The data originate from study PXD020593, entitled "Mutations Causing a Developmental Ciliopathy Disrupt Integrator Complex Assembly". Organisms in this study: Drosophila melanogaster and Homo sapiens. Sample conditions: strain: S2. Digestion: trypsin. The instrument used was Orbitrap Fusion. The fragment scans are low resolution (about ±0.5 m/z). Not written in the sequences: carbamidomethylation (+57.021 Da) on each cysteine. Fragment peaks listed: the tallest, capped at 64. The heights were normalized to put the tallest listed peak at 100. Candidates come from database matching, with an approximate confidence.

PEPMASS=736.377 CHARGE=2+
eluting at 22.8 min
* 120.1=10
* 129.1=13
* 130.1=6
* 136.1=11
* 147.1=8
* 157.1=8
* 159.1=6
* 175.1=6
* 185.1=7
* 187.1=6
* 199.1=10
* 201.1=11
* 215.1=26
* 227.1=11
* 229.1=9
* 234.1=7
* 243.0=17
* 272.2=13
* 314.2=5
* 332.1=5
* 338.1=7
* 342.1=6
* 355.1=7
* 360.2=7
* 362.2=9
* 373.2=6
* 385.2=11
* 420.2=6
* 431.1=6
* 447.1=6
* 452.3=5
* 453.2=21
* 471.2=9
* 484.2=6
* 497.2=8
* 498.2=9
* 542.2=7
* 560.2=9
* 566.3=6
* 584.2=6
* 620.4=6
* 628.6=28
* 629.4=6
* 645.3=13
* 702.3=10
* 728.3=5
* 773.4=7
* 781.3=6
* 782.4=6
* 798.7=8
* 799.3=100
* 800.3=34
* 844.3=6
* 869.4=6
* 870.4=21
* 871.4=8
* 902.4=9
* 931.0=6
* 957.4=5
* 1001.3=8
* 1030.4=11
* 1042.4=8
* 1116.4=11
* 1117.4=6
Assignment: ELLDMAPGPSVQSK - 0.99
Modified residues: none
Monoisotopic mass: 1470.7388 Da
Backbone bonds with an ion: 10 of 13
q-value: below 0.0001
Protein match: Coilin (coil, A1Z7A8)
Protein positions: 143-156
Taxon: Drosophila melanogaster
Order not shown by the fragments: E1-L2, P9-V11
Fragment ions: 147.1 (y1 +K), 234.1 (y2 +S), 362.2 (y3 +Q), 645.3 (y6 +PSV), 702.3 (y7 +G), 799.3 (y8 +P), 870.4 (y9 +A), 1116.4 (y11 +DM), 243.0 (b2 +EL), 471.2 (b4 +LD), 129.1 (y1-18), 781.3 (y8-18), 338.1 (b3-18), 453.2 (b4-18), 584.2 (b5-18), 215.1 (a2), 800.3 (y8 13C), 871.4 (y9 13C), 1117.4 (y11 13C)